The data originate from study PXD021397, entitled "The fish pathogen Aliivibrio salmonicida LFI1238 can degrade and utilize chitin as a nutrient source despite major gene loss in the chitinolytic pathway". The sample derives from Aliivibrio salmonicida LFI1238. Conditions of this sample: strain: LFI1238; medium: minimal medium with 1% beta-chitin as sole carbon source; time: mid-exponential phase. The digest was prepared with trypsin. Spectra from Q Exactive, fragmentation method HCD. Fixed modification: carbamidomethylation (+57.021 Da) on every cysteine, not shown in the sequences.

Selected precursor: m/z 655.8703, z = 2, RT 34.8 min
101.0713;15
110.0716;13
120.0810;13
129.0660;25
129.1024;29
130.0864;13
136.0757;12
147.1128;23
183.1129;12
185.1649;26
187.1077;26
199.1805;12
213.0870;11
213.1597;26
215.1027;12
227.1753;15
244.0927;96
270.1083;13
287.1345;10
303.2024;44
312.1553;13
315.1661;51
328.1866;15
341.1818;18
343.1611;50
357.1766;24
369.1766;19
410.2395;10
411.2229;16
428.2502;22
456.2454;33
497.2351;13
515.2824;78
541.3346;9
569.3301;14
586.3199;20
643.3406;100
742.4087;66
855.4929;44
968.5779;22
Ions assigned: {"643.3406": "y7", "244.0927": "b3", "515.2824": "y5", "742.4087": "y8", "315.1661": "a4", "343.1611": "b4", "303.2024": "y3", "855.4929": "y9", "456.2454": "b5", "129.1024": "y1-H2O", "185.1649": "internal-VL-CO", "213.1597": "internal-VL", "187.1077": "internal-DV-CO", "129.0660": "b2", "147.1128": "y1", "968.5779": "y10", "428.2502": "y9 2+", "586.3199": "y6", "369.1766": "internal-PDGV", "101.0713": "a2", "227.1753": "internal-LL", "328.1866": "internal-DVL", "569.3301": "b6", "130.0864": "y1-NH3", "270.1083": "internal-PDG", "215.1027": "internal-DV", "199.1805": "internal-LL-CO", "213.0870": "internal-PD", "541.3346": "a6"}
Candidates:
1. GADVLLVGAPDGVK (99%)
PTMs: none; Elemental formula: C58H99N15O19; Matched intensity: 86%; Bond coverage: 10 of 13; Protein: Ribose-5-phosphate isomerase A (rpiA, B6EKP6); Precursor neutral mass: 1309.726 Da